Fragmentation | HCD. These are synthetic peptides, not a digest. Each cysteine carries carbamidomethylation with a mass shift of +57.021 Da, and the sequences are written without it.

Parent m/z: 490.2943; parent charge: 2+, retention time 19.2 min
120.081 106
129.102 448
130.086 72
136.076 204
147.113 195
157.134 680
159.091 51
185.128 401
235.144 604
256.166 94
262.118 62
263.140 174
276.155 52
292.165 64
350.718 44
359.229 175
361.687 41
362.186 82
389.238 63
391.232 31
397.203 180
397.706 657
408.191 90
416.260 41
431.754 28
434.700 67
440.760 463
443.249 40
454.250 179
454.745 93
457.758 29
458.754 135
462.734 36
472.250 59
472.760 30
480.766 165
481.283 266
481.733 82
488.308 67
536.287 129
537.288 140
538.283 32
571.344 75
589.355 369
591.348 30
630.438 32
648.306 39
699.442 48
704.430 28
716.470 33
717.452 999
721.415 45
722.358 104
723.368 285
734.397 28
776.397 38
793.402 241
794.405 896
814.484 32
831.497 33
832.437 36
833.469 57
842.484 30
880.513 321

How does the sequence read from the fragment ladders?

Precursor: m/z 490.2943; charge: 2+; neutral mass: 978.574 Da.

y series, C-terminal end first, starting from the mass of water plus a proton (19.018):
y1 147.113: +128.095 = K
y2 276.155: +129.042 = E
y3 389.238: +113.083 = L/I
y4 488.308: +99.070 = V
y5 589.355: +101.047 = T
y6 717.452: +128.097 = K
y7 880.513: +163.061 = Y
From the last y ion up to MH+: 99.07 = V

Reading from the N-terminal end, the b series starts at a proton (1.007):
b2 263.140: +262.133 = tentatively V + Y, order unknown
b3 391.232: +128.092 = K
b5 591.348: +200.116 = tentatively L/I + S, or T + V, order unknown
b6 704.430: +113.082 = L/I
b7 833.469: +129.039 = E
From the last b ion to the whole peptide (MH+, less water): 128.10 = K

The sequence assigned to this spectrum is VYKTVLEK, and its computed mass is 978.575 Da. The mass differences alone cannot distinguish L from I.

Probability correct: 99%
Assignments: {"y1-H2O": 129.102, "y1-NH3": 130.086, "Y immonium": 136.076, "y1": 147.113, "a2": 235.144, "b2": 263.140, "y2": 276.155, "internal-YK": 292.165, "y6-NH3 2+": 350.718, "y6 2+": 359.229, "y3": 389.238, "b3": 391.232, "y7-H2O 2+": 431.754, "y7 2+": 440.760, "internal-TVLE": 443.249, "precursor-H2O 2+": 481.283, "y4": 488.308, "y5-H2O": 571.344, "y5": 589.355, "b5": 591.348, "y6-H2O": 699.442, "b6": 704.430, "y6": 717.452, "b7": 833.469, "y7": 880.513}
Likely co-fragmented peptide: AIAWKCTK (2+), giving b2 185.128, b3 256.166, y3 408.191, y4 536.287, y6 793.402